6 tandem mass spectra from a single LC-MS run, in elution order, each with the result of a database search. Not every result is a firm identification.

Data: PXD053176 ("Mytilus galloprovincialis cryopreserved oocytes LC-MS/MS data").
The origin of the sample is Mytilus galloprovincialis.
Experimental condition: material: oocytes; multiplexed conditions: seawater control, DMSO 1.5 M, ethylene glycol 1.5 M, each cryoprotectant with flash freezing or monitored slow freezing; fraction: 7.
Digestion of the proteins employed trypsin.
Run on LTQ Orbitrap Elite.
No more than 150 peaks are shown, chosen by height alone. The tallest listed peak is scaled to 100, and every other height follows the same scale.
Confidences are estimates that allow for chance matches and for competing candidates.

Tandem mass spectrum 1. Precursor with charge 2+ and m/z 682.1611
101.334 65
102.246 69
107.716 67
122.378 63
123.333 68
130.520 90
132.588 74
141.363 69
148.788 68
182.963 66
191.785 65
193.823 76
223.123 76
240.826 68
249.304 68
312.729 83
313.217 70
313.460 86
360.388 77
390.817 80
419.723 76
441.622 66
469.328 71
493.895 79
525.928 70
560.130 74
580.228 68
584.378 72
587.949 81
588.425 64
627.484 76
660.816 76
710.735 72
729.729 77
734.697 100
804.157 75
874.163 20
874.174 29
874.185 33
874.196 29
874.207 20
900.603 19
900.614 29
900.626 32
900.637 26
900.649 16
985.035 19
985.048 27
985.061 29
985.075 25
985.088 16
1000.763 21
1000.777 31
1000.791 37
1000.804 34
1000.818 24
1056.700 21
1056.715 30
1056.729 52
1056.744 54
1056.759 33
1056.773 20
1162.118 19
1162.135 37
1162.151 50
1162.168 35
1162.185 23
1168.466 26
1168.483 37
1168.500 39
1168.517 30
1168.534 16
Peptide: unassigned

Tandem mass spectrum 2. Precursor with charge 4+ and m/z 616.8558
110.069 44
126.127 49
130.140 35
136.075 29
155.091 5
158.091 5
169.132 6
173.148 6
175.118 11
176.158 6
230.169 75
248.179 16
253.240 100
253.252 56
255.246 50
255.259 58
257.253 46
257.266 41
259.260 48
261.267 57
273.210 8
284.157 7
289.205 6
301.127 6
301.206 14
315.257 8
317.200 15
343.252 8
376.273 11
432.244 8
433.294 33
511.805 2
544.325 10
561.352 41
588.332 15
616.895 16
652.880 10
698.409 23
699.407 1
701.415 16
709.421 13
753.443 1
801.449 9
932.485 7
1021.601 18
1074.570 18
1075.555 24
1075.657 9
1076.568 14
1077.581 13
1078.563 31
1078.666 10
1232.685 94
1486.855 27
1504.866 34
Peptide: [TMT6plex]-SPYSK[TMT6plex]PVSLSVYHQGK[TMT6plex]
Chance of being right: 99%
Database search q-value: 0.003 | Species: Mytilus galloprovincialis
Peak identities:
* 110.07 = H immonium
* 126.13 = tag reporter
* 130.14 = tag reporter
* 136.08 = Y immonium
* 230.17 = tag ion
* 284.16 = int PVS
* 289.21 = a1+
* 317.20 = b1+
* 376.27 = y1+
* 433.29 = y2+
* 544.33 = y3-NH3+
* 561.35 = y3+
* 652.88 = b8++
* 698.41 = y4+
* 699.41 = y4+ 13C
* 709.42 = b9++
* 1021.60 = b5+
* 1486.86 = b10-H2O+
* 1504.87 = b10+
Looks chimeric with: [TMT6plex]-AMVGIVSGGGR, charge 2, m/z 616.85; its peaks: y1+ 175.12, b2+ 432.24, b4+ 588.33, b5+ 701.42, y9+ 801.45, y10+ 932.49

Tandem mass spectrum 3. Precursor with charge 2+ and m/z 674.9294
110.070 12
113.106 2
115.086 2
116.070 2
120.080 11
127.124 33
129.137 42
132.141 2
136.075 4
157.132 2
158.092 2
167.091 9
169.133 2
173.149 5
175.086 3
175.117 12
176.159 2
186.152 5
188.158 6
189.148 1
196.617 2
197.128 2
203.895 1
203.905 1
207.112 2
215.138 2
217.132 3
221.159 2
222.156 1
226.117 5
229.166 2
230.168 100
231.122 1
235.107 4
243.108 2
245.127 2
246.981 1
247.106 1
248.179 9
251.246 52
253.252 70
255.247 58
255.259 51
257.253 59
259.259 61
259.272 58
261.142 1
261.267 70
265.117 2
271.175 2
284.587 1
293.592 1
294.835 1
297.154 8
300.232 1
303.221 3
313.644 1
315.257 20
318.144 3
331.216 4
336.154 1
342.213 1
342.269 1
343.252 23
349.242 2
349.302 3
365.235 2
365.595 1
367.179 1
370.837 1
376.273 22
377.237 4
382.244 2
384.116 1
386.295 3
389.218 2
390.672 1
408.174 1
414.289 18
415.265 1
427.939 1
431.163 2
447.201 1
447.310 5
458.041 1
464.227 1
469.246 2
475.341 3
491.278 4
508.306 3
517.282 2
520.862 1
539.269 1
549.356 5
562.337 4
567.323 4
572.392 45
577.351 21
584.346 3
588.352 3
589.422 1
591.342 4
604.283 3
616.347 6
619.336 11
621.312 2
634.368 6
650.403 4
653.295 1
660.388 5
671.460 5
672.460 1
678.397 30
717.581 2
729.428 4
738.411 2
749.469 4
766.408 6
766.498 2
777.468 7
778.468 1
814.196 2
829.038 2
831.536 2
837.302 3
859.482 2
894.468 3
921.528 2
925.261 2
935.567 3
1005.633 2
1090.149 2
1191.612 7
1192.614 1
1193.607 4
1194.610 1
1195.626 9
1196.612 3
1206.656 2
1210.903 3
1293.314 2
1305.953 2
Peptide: [TMT6plex]-IAYTVPVK[TMT6plex]
Chance of being right: 90%
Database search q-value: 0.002 | Species: Mytilus galloprovincialis
Peak identities:
* 127.12 = tag reporter
* 129.14 = tag reporter
* 136.08 = Y immonium
* 230.17 = tag ion
* 315.26 = a1+
* 343.25 = b1+
* 376.27 = y1+
* 386.30 = a2+
* 414.29 = b2+
* 475.34 = y2+
* 549.36 = a3+
* 572.39 = y3+
* 577.35 = b3+
* 650.40 = a4+
* 660.39 = b4-H2O+
* 671.46 = y4+
* 672.46 = y4+ 13C
* 678.40 = b4+
* 749.47 = a5+
* 777.47 = b5+
* 778.47 = b5+ 13C
* 935.57 = y6+

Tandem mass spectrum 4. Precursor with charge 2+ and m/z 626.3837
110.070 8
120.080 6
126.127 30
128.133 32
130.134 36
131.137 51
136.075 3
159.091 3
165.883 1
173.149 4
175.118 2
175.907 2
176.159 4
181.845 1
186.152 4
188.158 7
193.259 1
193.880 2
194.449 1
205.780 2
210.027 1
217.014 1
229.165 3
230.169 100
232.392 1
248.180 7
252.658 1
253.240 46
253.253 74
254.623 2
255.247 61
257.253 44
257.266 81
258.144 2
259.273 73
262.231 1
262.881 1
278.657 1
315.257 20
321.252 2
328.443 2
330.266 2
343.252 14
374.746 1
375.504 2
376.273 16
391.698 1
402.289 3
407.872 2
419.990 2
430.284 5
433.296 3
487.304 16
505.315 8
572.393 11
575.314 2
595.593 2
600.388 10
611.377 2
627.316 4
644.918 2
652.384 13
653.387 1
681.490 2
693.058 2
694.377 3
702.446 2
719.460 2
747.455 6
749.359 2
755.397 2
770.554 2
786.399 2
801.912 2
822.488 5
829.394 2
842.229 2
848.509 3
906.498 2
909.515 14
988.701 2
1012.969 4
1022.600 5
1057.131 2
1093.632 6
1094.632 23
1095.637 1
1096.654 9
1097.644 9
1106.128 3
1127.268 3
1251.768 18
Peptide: [TMT6plex]-ISGLFEK[TMT6plex]
Chance of being right: 85%
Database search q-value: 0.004 | Species: Mytilus galloprovincialis
Peak identities:
* 120.08 = F immonium
* 126.13 = tag reporter
* 128.13 = tag reporter
* 130.13 = tag reporter
* 131.14 = tag reporter
* 230.17 = tag ion
* 315.26 = a1+
* 343.25 = b1+
* 376.27 = y1+
* 402.29 = a2+
* 430.28 = b2+
* 487.30 = b3+
* 505.32 = y2+
* 572.39 = a4+
* 600.39 = b4+
* 652.38 = y3+
* 653.39 = y3+ 13C
* 719.46 = a5+
* 747.46 = b5+
* 822.49 = y5+
* 909.52 = y6+
* 1251.77 = precursor+

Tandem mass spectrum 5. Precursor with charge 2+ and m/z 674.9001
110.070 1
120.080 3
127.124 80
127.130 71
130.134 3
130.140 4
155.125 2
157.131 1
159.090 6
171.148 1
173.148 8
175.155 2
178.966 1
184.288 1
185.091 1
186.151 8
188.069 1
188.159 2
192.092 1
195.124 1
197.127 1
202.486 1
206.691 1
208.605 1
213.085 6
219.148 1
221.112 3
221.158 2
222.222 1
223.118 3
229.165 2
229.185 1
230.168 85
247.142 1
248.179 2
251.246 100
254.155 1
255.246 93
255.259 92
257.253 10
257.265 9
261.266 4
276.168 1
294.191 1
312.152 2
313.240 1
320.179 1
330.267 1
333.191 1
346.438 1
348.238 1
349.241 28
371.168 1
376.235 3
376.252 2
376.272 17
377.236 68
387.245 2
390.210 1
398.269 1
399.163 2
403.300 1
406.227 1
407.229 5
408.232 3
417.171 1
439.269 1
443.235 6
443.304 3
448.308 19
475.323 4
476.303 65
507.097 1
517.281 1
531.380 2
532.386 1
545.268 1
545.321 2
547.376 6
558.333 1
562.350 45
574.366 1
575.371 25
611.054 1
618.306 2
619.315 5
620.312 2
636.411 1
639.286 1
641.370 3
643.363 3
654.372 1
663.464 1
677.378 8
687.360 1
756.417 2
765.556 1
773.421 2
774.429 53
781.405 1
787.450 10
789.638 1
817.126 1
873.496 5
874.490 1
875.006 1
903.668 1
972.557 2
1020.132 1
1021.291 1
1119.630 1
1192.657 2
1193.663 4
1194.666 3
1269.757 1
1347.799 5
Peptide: unknown

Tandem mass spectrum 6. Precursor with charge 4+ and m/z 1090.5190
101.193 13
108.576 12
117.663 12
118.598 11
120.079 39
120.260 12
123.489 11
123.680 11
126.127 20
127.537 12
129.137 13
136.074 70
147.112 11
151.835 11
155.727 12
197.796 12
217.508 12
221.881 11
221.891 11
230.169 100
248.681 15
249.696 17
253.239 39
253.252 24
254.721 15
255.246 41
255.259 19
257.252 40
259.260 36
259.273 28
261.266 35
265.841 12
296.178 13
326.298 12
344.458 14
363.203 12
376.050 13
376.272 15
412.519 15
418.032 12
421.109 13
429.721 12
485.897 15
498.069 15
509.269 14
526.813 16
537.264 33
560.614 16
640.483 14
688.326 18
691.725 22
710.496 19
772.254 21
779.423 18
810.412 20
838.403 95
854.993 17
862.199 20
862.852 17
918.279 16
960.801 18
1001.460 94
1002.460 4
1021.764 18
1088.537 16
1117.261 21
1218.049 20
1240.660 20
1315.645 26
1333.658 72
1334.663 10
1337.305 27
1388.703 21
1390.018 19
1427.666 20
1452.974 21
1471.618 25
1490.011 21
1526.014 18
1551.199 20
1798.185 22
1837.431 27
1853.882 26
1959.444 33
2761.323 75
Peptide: [TMT6plex]-C[Carbamidomethyl]FPGFYISSSDAITC[Carbamidomethyl]DNSGSWSK[TMT6plex]PPSC[Carbamidomethyl]IAATC[Carbamidomethyl]K[TMT6plex]
Chance of being right: 60%
Peak identities:
* 120.08 = F immonium
* 126.13 = tag reporter
* 129.14 = tag reporter
* 136.07 = Y immonium
* 230.17 = tag ion
* 376.27 = y1+
* 509.27 = a2+
* 537.26 = b2+
* 779.42 = y5+
* 810.41 = a5+
* 838.40 = b5+
* 1001.46 = b6+
* 1002.46 = b6+ 13C
* 1315.65 = y10-H2O+
* 1333.66 = y10+
* 1334.66 = y10+ 13C